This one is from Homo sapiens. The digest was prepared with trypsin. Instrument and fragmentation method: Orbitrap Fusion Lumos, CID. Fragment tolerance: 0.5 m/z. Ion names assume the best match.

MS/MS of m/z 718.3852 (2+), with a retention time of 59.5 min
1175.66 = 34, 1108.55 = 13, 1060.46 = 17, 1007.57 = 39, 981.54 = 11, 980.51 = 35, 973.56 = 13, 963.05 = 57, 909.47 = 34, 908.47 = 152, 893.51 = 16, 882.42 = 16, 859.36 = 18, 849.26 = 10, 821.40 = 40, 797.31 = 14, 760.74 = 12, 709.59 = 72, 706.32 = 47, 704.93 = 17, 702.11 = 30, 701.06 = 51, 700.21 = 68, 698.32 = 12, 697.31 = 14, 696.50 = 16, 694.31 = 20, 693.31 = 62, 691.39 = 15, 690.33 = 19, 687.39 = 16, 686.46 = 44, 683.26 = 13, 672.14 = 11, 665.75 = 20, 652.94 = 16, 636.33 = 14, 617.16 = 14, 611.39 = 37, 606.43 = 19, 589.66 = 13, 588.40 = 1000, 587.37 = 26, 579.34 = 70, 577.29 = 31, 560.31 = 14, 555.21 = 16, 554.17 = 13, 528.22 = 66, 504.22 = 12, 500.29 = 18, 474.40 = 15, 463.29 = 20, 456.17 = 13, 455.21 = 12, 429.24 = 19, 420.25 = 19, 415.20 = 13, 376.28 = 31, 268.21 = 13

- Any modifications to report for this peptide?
  Yes, this peptide carries a TMT 6/10/11-plex tag on K11.

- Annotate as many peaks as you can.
  376.28 = y1, 528.22 = b5, 577.29 = y3, 579.34 = y9-H2O^2, 587.37 = a6, 588.40 = y9^2, 706.32 = y4, 709.59 = parent-H2O^2, 821.40 = y5, 908.47 = y6, 909.47 = y6+i, 1007.57 = y7, 1175.66 = y9

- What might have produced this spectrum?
    FLPAVSDENSK[TMT6plex] | 0.99